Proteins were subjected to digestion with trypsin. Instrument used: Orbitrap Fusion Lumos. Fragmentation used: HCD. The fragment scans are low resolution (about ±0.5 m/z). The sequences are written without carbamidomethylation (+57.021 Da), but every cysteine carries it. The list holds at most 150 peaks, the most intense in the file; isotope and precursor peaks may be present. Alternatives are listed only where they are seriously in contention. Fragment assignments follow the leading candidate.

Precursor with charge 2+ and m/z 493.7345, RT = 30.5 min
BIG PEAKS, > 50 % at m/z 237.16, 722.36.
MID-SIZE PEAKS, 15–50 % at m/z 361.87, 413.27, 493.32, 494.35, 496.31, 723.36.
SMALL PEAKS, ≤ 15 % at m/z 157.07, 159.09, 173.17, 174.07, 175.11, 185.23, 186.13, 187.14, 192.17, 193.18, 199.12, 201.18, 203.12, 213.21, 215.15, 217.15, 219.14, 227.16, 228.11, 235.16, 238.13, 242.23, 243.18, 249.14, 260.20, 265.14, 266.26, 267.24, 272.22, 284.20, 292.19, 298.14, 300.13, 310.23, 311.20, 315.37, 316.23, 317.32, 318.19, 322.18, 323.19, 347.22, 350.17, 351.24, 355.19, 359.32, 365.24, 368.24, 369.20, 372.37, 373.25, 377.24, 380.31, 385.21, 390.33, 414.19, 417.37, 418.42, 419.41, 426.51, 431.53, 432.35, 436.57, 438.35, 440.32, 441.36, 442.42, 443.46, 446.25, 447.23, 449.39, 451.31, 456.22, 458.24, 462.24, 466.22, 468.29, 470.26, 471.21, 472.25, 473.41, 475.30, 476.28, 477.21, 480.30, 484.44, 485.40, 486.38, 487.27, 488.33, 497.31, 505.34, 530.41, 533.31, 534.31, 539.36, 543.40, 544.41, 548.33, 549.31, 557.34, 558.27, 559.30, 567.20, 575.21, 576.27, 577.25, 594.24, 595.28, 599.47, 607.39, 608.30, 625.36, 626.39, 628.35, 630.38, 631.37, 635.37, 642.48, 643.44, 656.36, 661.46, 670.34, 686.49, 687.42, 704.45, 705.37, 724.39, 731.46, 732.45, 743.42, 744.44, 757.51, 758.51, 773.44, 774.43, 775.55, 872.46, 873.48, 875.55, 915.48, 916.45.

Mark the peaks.
310.23 [y(2) +YK], 496.31 [y(3) +W], 625.36 [y(4) +E], 722.36 [y(5) +P], 361.87 [y(5)++], 265.14 [b(2) +TY], 607.39 [y(4)-H2O], 704.45 [y(5)-H2O], 237.16 [a(2)], 159.09 [immonium W], 497.31 [y(3) iso1], 608.30 [y(4)-H2O iso1], 626.39 [y(4) iso1], 723.36 [y(5) iso1]

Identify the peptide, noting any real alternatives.
1. TYPEWYK, 90%

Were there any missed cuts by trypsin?
None present.

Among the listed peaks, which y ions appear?
y2, y3, y4 and y5.

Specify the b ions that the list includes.
b2.